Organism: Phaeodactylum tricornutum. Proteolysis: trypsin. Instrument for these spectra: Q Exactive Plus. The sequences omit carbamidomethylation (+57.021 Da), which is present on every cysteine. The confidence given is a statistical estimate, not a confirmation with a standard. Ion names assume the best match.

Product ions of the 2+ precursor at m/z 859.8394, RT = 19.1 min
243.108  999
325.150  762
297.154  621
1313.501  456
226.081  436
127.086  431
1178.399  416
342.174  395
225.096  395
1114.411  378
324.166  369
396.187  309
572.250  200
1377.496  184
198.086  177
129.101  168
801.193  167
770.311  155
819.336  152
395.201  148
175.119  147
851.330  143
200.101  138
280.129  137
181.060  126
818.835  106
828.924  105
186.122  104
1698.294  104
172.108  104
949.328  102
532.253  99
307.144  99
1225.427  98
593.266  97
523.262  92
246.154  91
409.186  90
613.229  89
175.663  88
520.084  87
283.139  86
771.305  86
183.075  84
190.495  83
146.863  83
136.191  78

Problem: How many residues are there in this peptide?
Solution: 14 residues long.

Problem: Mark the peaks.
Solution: 172.108 (internal AQ-CO), 175.119 (y1+), 200.101 (internal AQ), 225.096 (b2-H2O+), 226.081 (b2-NH3+), 243.108 (b2+), 246.154 (y2+), 324.166 (b3-H2O+), 325.150 (b3-NH3+), 342.174 (b3+), 395.201 (b4-H2O+), 396.187 (b4-NH3+), 409.186 (y3+), 523.262 (b5-H2O+), 572.250 (y4+), 770.311 (y6-CH4SO+), 851.330 (parent-NH3++), 949.328 (y7+), 1114.411 (y9-CH4SO+), 1178.399 (y9+), 1313.501 (y11-CH4SO+), 1377.496 (y11+)

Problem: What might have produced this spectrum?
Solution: QNVAQNDDM[Oxidation]DYM[Dioxidation]AR - 90%

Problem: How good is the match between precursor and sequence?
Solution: Theoretical m/z = 859.8409, thus error = -1.7 ppm.